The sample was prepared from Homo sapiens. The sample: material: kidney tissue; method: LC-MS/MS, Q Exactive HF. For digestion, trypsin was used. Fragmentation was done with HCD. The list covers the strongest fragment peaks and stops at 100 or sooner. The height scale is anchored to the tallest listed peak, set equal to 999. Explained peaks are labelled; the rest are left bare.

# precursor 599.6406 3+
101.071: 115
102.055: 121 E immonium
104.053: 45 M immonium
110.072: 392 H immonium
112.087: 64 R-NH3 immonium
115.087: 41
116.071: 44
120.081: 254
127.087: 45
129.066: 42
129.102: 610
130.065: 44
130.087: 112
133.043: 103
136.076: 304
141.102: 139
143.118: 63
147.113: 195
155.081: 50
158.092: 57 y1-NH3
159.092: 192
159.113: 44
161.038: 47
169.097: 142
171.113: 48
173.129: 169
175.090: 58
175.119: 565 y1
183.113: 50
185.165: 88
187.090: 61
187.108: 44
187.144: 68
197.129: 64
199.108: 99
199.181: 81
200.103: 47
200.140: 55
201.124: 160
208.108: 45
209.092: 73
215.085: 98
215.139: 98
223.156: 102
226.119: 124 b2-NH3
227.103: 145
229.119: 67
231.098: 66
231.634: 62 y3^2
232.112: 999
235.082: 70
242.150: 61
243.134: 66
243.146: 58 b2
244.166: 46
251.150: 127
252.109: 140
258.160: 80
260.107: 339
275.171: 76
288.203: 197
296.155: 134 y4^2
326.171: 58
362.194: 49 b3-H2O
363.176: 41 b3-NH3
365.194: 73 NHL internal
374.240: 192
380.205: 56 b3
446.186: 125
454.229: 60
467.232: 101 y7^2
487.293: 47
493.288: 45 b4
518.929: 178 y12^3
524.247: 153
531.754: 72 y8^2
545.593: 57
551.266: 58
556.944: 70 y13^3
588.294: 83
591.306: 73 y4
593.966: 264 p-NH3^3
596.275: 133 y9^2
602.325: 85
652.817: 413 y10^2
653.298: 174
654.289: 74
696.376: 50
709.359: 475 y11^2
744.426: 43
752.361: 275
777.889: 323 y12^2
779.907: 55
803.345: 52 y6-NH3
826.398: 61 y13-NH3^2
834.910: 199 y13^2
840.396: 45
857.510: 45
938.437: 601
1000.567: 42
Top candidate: KNHLIEEINDEMRR (prob. 0.99)
Molecular formula: C74H125N25O25S
Monoisotopic mass: 1795.8999 Da
Protein: Protein mono-ADP-ribosyltransferase PARP14 (PARP14, Q460N5)
Species: Homo sapiens
Residues whose order the peaks leave open: I8-D10, M12-R13